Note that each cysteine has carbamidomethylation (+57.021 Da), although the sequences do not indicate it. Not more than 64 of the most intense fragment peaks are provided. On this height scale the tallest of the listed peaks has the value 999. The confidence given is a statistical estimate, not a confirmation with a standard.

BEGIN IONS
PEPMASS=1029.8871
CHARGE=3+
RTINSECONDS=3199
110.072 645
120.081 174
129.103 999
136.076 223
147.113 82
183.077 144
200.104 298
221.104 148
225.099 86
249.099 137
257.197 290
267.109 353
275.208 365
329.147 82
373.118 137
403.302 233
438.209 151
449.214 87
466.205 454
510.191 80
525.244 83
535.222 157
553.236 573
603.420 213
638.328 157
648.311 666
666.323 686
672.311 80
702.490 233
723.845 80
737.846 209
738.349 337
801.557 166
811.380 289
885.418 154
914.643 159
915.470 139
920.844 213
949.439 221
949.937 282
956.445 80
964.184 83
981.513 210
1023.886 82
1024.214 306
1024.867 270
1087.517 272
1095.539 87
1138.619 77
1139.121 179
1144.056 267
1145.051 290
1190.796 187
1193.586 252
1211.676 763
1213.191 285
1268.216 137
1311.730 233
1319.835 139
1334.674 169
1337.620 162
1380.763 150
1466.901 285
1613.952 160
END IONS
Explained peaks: 147.113 (y1), 275.208 (y2), 403.302 (y3), 603.420 (y5), 702.490 (y6), 801.557 (y7), 914.643 (y8), 1190.796 (y10), 1319.835 (y11), 1466.901 (y12), 1211.676 (y21++), 1268.216 (y22++), 1311.730 (y23++), 200.104 (b2), 329.147 (b3), 466.205 (b4), 553.236 (b5), 666.323 (b6), 1337.620 (b13), 737.846 (b14++), 811.380 (b15++), 949.439 (b17++), 1087.517 (b19++), 1144.056 (b20++), 1193.586 (b21++), 129.103 (y1-H2O), 257.197 (y2-H2O), 183.077 (b2-NH3), 535.222 (b5-H2O), 648.311 (b6-H2O), 1334.674 (b24-NH3++), 438.209 (a4), 525.244 (a5), 638.328 (a6), 1023.886 (p-H2O+++), 1024.214 (p-NH3+++), 225.099 (internal-HS), 249.099 (internal-EH-H2O), 267.109 (internal-EH), 110.072 (immonium H), 120.081 (immonium F), 136.076 (immonium Y), 738.349 (b14++ 13C), 949.937 (b17++ 13C)
Leading candidate: AQEHSLPNFAGGQHFFEYLLVVSLKKK
Confidence: confident, 99%
Theoretical neutral mass: 3086.6342 Da
Share of listed intensity explained: 81%
Bond coverage: 17 of 26
Source protein: DENN domain-containing protein 2D (DENND2D, Q9H6A0)
Residues: 39-65
Protein's organism: Homo sapiens
Order not fixed by the main ion series: A1-Q2, P7-Q13, Y18-L19, S23-L24

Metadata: The sample analysed here came from Homo sapiens. The sample was digested using trypsin. MS/MS fragmentation: HCD.